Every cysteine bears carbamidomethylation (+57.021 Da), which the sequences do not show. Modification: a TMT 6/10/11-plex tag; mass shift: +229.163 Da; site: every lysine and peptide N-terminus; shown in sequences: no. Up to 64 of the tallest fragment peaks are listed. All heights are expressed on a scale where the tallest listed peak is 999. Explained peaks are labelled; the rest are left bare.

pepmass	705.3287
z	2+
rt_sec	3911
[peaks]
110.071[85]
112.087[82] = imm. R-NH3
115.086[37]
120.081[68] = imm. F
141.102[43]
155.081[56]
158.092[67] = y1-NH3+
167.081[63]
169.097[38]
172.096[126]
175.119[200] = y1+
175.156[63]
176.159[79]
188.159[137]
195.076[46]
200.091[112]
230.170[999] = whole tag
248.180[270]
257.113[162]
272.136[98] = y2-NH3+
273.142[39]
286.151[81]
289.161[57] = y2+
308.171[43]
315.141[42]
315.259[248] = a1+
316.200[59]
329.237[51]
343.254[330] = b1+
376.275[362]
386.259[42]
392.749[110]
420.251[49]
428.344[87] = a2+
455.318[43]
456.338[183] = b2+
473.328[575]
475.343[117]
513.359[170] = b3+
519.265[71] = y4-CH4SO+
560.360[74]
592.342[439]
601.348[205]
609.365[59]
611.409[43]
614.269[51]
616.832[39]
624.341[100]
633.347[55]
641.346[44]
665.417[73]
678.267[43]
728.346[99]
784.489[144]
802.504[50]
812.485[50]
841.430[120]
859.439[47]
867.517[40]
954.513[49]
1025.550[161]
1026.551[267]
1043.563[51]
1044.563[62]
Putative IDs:
1. LLGM(+15.99)S(+79.97)FM(+15.99)NR [very high]
Formula: C54[13C]4H98N14[15N]O19PS2; Error: -1.3 ppm; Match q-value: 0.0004; Protein: Leucyl-cystinyl aminopeptidase (LNPEP, Q9UIQ6); Protein's organism: Homo sapiens

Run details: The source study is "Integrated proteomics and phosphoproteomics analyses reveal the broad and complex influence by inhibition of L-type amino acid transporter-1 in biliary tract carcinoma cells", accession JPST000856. Sampled organism(s): Homo sapiens. Sample conditions: strain: KKU-100; material: biliary tract cancer cells; extract: IMAC phosphopeptide enrichment. The digest was prepared with trypsin. Spectra from Q Exactive.